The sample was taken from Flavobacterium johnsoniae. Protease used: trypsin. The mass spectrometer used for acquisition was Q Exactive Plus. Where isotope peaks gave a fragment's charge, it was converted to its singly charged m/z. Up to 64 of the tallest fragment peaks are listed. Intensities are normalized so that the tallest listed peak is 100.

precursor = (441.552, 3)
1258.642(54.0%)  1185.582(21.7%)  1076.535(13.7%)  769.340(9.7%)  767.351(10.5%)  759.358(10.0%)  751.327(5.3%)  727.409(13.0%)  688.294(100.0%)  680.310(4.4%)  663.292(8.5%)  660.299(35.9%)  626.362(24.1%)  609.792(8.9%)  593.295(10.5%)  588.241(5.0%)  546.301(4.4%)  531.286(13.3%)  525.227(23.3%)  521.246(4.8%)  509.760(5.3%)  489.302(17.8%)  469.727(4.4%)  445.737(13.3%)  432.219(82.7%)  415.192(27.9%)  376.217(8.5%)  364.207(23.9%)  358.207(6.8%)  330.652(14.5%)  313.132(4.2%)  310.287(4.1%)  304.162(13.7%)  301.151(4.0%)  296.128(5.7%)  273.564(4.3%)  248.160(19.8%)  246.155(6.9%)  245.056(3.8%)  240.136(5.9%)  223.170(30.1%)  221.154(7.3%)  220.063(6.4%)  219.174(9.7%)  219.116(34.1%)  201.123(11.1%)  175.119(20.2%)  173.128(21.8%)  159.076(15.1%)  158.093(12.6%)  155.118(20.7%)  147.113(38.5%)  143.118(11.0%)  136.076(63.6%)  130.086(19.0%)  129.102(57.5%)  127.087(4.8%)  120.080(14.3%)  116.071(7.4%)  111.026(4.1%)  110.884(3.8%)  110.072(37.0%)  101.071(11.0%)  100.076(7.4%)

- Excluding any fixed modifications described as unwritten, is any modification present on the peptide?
  Reportable modification: yes; oxidation on M1.

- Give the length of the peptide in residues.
  A total of 11 residues.

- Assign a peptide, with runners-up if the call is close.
  M(ox)VDAYTHIQTK
Est. probability: 99%
Runners-up: -

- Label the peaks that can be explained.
  136.076 → immonium Y
129.102 → y1-18
147.113 → y1
110.072 → immonium H
219.116 → a2
626.362 → y5
364.207 → y6^2
248.160 → y2
130.086 → y1-17
489.302 → y4
1076.535 → y9
445.737 → y7^2
727.409 → y6
101.071 → immonium Q
376.217 → y3
116.071 → y2-17^2
358.207 → y3-18

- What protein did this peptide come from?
  Thioredoxin peroxidase (SAMN05444388_106147, A0A1M5Q1A2), residues 173 to 183 (shared; other genes: 1).

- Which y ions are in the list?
  y1, y2, y3, y4, y5, y6, y7 and y9.

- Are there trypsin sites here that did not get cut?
  No.